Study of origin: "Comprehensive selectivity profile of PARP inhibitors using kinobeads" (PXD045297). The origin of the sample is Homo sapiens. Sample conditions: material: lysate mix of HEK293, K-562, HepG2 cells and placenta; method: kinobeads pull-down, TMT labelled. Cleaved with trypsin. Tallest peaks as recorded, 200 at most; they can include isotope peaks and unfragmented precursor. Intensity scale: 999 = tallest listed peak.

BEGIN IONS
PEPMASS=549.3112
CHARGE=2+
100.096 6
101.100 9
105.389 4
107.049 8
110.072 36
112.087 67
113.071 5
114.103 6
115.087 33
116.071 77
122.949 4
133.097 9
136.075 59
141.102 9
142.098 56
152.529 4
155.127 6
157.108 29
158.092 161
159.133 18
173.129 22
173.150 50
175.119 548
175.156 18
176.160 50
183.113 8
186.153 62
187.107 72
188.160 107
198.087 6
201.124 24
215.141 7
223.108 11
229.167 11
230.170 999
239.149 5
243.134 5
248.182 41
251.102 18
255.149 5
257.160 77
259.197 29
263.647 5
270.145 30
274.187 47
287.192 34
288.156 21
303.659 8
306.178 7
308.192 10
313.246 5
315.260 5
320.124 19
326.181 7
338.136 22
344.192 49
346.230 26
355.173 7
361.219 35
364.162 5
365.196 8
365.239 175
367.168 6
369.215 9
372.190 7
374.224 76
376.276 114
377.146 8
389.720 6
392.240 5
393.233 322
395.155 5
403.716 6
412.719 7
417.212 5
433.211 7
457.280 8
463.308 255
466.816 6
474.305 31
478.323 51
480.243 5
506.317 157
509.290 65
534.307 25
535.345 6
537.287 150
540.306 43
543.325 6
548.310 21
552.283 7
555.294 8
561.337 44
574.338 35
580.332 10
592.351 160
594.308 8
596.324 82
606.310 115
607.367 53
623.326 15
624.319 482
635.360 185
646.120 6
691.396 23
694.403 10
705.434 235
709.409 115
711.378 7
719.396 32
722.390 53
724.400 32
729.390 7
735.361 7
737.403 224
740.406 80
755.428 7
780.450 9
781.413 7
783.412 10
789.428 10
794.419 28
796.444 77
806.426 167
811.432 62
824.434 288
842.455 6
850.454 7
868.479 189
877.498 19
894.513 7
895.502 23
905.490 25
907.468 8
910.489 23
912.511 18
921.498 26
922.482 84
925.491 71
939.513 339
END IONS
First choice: (+229.16)-GSYSLSVR
Estimated probability: 0.99
Modifications: a TMT 6/10/11-plex tag on the N-terminus; Precursor neutral mass: 1096.608 Da; Order not shown by the fragments: none
Fragment annotation: immonium R-NH3 at 112.087, immonium Y at 136.075, y1-H2O+ at 157.108, y1-NH3+ at 158.092, y1+ at 175.119, cleaved tag at 230.170, y2-NH3+ at 257.160, a1+ at 259.197, SLS-H2O internal at 270.145, y2+ at 274.187, b1+ at 287.192, SLS internal at 288.156, SYS-H2O internal at 320.124, SYS internal at 338.136, y3-NH3+ at 344.192, a2+ at 346.230, y3+ at 361.219, b2+ at 374.224, y4-NH3+ at 457.280, y4+ at 474.305, a3+ at 509.290, b3+ at 537.287, p-H2O++ at 540.306, y5-H2O+ at 543.325, y5+ at 561.337, a4+ at 596.324, b4-H2O+ at 606.310, b4+ at 624.319, a5+ at 709.409, b5-H2O+ at 719.396, y6+ at 724.400, b5+ at 737.403, a6+ at 796.444, b6-H2O+ at 806.426, y7+ at 811.432, b6+ at 824.434, b7-H2O+ at 905.490